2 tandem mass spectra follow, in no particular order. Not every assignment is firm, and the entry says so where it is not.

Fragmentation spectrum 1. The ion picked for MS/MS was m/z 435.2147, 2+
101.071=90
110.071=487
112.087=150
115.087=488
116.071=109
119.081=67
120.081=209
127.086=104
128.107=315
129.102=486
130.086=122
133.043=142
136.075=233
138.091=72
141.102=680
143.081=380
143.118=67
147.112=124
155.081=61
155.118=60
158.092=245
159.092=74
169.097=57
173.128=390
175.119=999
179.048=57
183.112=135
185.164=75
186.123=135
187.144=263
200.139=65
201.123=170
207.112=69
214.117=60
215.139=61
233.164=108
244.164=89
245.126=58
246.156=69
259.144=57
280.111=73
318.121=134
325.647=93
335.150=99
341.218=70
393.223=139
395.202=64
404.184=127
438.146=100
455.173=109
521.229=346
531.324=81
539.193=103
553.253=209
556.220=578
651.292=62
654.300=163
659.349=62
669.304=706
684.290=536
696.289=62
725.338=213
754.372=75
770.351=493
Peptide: not identified

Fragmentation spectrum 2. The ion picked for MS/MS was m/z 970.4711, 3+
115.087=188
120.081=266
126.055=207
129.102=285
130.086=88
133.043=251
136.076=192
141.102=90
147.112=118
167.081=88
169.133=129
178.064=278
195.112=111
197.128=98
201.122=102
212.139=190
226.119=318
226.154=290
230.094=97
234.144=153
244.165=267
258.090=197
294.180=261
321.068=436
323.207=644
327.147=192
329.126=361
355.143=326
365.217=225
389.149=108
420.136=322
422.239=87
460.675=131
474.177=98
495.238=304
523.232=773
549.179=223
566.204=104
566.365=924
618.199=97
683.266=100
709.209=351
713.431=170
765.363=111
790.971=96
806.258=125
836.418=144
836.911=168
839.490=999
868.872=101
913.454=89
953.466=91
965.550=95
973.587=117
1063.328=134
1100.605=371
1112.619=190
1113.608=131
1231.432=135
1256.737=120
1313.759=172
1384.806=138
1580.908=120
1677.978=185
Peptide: none found

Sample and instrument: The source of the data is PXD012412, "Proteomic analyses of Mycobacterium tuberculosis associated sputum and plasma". The study covers Mycobacterium tuberculosis and Homo sapiens. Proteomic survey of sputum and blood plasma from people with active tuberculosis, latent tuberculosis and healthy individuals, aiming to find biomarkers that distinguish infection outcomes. Recorded for this sample: extract: FASP tryptic digest. The digest was prepared with trypsin. How were the spectra acquired? On Q Exactive, using HCD.